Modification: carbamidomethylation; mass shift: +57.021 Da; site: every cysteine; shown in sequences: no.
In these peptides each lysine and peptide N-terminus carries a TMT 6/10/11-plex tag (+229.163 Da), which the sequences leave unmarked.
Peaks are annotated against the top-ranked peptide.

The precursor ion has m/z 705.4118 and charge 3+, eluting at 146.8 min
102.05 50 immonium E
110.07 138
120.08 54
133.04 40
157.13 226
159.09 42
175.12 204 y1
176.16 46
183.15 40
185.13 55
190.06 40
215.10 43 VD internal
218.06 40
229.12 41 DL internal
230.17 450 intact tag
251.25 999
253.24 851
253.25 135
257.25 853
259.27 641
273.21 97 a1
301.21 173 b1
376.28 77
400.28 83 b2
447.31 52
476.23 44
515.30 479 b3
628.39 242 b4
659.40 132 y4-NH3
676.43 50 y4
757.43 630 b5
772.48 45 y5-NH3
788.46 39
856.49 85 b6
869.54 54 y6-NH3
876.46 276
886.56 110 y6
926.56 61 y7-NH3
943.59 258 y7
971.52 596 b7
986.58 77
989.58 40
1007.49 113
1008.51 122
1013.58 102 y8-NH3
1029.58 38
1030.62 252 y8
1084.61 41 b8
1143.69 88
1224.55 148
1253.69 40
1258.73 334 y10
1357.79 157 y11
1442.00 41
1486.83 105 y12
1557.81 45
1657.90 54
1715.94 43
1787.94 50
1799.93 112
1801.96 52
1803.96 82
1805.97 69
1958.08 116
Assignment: AVDLEVDLSGPLGSKR
Confidence: high, 99%
Modified residues: only the fixed ones
Molecular formula: C87[13C]8H162N22[15N]2O29
Calculated mass: 2113.2149 Da
Matched intensity: 45%
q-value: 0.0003
Residues the ladder does not order: P11-L12, G13-K15

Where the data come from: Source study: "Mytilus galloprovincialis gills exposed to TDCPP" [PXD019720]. The biological material was derived from Mytilus galloprovincialis. Recorded for this sample: run type: fraction series; material: gills; mixed conditions: control, solvent control (acetone) and TDCPP 10 µg/L at 7 and 28 days; extract: high pH reversed-phase peptide fraction; fraction: fraction 5. Protease used: trypsin. Analysis was carried out on LTQ Orbitrap Elite.